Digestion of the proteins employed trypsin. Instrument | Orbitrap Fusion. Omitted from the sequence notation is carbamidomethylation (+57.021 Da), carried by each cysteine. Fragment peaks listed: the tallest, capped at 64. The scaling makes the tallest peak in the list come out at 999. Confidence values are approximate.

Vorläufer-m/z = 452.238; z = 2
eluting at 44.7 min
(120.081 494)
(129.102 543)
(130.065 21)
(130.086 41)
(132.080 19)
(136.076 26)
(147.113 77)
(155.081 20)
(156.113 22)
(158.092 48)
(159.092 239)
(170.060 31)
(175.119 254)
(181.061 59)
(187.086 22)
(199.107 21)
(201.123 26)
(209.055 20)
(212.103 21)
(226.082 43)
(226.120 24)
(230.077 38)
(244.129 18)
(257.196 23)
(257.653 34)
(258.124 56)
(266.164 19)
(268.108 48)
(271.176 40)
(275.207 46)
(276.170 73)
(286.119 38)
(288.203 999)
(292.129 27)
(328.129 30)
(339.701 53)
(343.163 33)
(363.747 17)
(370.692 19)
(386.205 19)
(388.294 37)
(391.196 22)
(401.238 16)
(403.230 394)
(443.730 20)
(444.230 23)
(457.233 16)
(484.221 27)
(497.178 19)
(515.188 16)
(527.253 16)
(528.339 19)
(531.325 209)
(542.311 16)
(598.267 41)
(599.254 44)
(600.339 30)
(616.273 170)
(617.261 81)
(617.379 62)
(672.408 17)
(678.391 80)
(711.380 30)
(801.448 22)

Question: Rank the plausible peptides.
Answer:
* [-17.0265]-QNFKDLR | firm

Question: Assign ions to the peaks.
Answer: 175.12 = y1 +R | 288.20 = y2 +L | 403.23 = y3 +D | 531.33 = y4 +K | 266.16 = y4++ | 678.39 = y5 +F | 339.70 = y5++ | 226.08 = b2 +[-17.0265]-QN | 616.27 = b5 +FKD | 158.09 = y1-NH3 | 271.18 = y2-NH3 | 386.21 = y3-NH3 | 257.65 = y4-NH3++ | 209.06 = b2-NH3 | 484.22 = b4-NH3 | 598.27 = b5-H2O | 244.13 = int. KD | 276.17 = int. FK | 391.20 = int. FKD | 120.08 = imm. F

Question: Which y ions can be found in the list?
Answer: y1, y2, y3, y4 and y5.

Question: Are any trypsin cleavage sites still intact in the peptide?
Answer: Missed cleavages: 1; C-terminal to K4.

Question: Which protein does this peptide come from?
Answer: Major vault protein (Mvp, Q9EQK5), residues 233 to 239.